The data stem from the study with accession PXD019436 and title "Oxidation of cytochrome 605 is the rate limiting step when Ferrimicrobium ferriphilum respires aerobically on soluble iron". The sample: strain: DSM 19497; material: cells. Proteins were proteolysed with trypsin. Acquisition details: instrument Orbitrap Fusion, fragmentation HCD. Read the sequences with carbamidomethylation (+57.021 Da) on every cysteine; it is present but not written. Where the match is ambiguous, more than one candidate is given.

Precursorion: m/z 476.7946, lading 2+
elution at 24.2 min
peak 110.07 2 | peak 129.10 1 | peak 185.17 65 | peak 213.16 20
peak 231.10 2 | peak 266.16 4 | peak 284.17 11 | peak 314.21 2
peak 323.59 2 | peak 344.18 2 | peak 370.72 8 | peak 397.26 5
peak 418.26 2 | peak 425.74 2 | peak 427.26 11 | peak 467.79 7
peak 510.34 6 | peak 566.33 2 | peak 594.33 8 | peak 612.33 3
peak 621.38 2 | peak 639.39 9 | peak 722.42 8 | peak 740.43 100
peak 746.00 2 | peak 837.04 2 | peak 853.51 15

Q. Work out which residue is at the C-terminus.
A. K, lysine.

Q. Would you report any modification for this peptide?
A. None to report.

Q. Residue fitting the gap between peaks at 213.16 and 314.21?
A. The interval measures 101.05 and matches threonine (T), residue mass 101.05.

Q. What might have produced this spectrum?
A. VITELLHK
How sure: 99%

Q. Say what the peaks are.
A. y2 = 284.17; y3 = 397.26; y4 = 510.34; y5 = 639.39; y6 = 740.43; y6^2 = 370.72; y7 = 853.51; y7^2 = 427.26; b2 = 213.16; b3 = 314.21; y1-H2O = 129.10; y2-H2O = 266.16; y5-H2O = 621.38; y6-H2O = 722.42; y7-H2O^2 = 418.26; a2 = 185.17; precursor-H2O^2 = 467.79; int(TE) = 231.10; int(ITE) = 344.18; imm(H) = 110.07

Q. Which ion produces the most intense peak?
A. What appears at m/z 740.43 is y6, namely the last 6 residues (TELLHK), charge 1+.

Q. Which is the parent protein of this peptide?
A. Prolyl tripeptidyl peptidase (ptpA3, A0A0D8FQ80), residues 151 to 158.